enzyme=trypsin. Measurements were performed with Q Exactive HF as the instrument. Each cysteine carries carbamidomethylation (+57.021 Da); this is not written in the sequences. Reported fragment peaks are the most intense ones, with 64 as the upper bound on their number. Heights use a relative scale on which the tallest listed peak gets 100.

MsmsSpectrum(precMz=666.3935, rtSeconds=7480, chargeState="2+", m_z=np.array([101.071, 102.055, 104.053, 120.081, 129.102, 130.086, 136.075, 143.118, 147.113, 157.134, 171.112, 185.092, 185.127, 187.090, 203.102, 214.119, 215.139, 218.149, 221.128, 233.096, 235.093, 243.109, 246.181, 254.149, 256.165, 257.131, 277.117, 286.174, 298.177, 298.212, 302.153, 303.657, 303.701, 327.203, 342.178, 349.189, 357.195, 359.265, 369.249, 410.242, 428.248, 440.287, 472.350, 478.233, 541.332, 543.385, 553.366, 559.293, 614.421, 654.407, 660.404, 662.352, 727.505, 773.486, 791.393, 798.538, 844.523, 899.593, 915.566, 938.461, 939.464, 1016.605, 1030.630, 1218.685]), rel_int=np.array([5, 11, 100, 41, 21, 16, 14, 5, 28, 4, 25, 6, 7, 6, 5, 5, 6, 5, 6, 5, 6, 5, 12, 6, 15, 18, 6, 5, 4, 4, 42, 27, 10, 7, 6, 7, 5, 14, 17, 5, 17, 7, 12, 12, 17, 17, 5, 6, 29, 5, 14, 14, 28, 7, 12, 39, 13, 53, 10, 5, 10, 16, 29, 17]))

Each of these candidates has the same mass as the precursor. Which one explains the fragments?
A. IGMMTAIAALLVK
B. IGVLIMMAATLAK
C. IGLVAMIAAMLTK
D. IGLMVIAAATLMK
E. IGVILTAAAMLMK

Option A.

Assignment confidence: very high
Explained peaks: 147.11 (y1), 246.18 (y2), 359.27 (y3), 472.35 (y4), 543.39 (y5), 614.42 (y6), 727.51 (y7), 798.54 (y8), 899.59 (y9), 1030.63 (y10), 1218.69 (y12), 171.11 (b2), 302.15 (b3), 129.10 (y1-18), 130.09 (y1-17), 143.12 (a2), 157.13 (int AI-28), 185.13 (int AI), 233.10 (int MT), 256.17 (int AIA), 286.17 (int TAI), 298.21 (int ALL), 327.20 (int AIAA), 369.25 (int IAAL), 104.05 (Imm-M)
Probable second peptide in the scan: VNQIGTLTETFEAIEMAK/3 at m/z 665.67, with 214.12 (b2), 218.15 (y2), 342.18 (b3), 349.19 (y3), 478.23 (y4), 662.35 (y6), 791.39 (y7), 938.46 (y8)